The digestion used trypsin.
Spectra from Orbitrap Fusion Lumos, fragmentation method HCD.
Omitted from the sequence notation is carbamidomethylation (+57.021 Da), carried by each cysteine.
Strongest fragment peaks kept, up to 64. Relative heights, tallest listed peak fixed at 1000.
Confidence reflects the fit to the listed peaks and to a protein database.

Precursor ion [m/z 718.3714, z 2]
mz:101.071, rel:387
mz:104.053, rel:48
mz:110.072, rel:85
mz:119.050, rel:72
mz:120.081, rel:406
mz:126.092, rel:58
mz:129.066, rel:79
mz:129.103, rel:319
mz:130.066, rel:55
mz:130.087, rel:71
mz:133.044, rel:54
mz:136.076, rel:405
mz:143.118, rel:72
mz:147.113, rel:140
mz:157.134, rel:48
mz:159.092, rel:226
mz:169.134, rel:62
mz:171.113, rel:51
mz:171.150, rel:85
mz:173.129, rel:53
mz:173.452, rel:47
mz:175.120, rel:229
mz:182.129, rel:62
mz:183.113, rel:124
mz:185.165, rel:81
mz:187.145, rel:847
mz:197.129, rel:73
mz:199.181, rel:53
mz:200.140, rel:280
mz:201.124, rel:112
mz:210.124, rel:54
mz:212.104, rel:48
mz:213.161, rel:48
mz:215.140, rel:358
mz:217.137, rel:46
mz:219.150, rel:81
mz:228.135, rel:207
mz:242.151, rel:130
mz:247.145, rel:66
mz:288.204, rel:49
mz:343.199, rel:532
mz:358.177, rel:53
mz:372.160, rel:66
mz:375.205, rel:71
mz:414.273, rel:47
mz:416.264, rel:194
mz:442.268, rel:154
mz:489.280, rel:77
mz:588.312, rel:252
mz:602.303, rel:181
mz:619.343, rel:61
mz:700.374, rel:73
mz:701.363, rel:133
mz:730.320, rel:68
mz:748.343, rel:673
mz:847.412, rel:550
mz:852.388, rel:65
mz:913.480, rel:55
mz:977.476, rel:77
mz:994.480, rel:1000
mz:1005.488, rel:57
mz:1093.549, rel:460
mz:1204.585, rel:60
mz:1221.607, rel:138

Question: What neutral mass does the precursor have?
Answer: 1434.728 Da; that is (m/z − 1.00728) times 2.

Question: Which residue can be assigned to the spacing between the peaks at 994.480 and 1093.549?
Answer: The step is 99.069; valine (V) has residue mass 99.068 and matches it.

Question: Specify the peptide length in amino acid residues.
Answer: It has 12 residues.

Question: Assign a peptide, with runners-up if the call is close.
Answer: TLQVFVCGDQIR (secure, 99%)

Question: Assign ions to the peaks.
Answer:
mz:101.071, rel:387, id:imm(Q)
mz:104.053, rel:48, id:none
mz:110.072, rel:85, id:none
mz:119.050, rel:72, id:none
mz:120.081, rel:406, id:imm(F)
mz:126.092, rel:58, id:none
mz:129.066, rel:79, id:none
mz:129.103, rel:319, id:none
mz:130.066, rel:55, id:none
mz:130.087, rel:71, id:none
mz:133.044, rel:54, id:imm(C(cam))
mz:136.076, rel:405, id:none
mz:143.118, rel:72, id:none
mz:147.113, rel:140, id:none
mz:157.134, rel:48, id:none
mz:159.092, rel:226, id:none
mz:169.134, rel:62, id:none
mz:171.113, rel:51, id:none
mz:171.150, rel:85, id:none
mz:173.129, rel:53, id:none
mz:173.452, rel:47, id:none
mz:175.120, rel:229, id:y1
mz:182.129, rel:62, id:none
mz:183.113, rel:124, id:none
mz:185.165, rel:81, id:none
mz:187.145, rel:847, id:a2
mz:197.129, rel:73, id:b2-H2O
mz:199.181, rel:53, id:none
mz:200.140, rel:280, id:int. QV-CO
mz:201.124, rel:112, id:none
mz:210.124, rel:54, id:none
mz:212.104, rel:48, id:none
mz:213.161, rel:48, id:none
mz:215.140, rel:358, id:b2
mz:217.137, rel:46, id:none
mz:219.150, rel:81, id:int. VF-CO
mz:228.135, rel:207, id:int. QV
mz:242.151, rel:130, id:int. LQ
mz:247.145, rel:66, id:int. VF
mz:288.204, rel:49, id:y2
mz:343.199, rel:532, id:b3
mz:358.177, rel:53, id:none
mz:372.160, rel:66, id:none
mz:375.205, rel:71, id:int. QVF
mz:414.273, rel:47, id:a4
mz:416.264, rel:194, id:y3
mz:442.268, rel:154, id:b4
mz:489.280, rel:77, id:none
mz:588.312, rel:252, id:y5
mz:602.303, rel:181, id:y10-H2O^2
mz:619.343, rel:61, id:none
mz:700.374, rel:73, id:none
mz:701.363, rel:133, id:none
mz:730.320, rel:68, id:none
mz:748.343, rel:673, id:y6
mz:847.412, rel:550, id:y7
mz:852.388, rel:65, id:none
mz:913.480, rel:55, id:none
mz:977.476, rel:77, id:none
mz:994.480, rel:1000, id:y8
mz:1005.488, rel:57, id:none
mz:1093.549, rel:460, id:y9
mz:1204.585, rel:60, id:y10-NH3
mz:1221.607, rel:138, id:y10

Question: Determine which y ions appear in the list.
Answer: y1, y2, y3, y5, y6, y7, y8, y9 and y10.